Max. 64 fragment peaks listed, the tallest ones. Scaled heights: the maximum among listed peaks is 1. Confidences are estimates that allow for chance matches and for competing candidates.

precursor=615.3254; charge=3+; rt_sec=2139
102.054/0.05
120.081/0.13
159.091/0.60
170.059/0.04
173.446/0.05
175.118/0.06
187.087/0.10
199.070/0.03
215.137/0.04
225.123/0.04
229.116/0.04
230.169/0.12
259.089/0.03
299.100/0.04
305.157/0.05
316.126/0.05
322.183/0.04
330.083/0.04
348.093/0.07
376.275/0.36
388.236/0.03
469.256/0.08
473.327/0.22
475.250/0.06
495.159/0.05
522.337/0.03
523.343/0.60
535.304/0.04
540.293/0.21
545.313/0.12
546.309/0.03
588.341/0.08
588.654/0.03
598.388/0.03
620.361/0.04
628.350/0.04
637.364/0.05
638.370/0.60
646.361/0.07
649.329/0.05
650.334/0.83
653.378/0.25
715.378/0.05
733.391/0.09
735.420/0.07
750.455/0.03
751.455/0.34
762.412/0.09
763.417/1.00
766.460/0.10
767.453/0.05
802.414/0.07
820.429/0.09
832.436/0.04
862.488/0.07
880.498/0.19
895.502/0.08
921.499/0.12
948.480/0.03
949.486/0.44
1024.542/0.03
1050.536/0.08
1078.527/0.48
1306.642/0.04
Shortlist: {"[TMT6plex]-SVETSSEEILAFFR": "99%"}
PTMs: a TMT 6/10/11-plex tag on the N-terminus; Molecular formula: C80[13C]4H131N18[15N]O27; Monoisotopic mass: 1842.9566 Da; Mass error: -1.2 ppm; Intensity explained: 28%; Backbone bonds with an ion: 11 of 13; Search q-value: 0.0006; Precursor neutral mass: 1842.954 Da; Order not shown by the fragments: S1-E3
Fragment assignments: y11^2+ (650.334) | y5 (653.378) | y4 (540.293) | Imm-F (120.081) | b3 (545.313) | intact tag (230.169) | y6 (766.460) | b6 (820.429) | b5 (733.391) | y7 (895.502) | y3 (469.256) | b6-18 (802.414) | b4 (646.361) | y1 (175.118) | b5-18 (715.378) | Imm-E (102.054) | y2-17 (305.157) | y2 (322.183) | b4-18 (628.350) | y8 (1024.542)

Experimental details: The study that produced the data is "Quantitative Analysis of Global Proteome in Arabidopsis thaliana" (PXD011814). Source organism: Arabidopsis thaliana. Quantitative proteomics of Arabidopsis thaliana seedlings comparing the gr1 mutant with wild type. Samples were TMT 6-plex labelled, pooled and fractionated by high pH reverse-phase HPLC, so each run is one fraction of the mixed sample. enzyme=trypsin. Spectra were acquired by HCD fragmentation; the instrument was Q Exactive.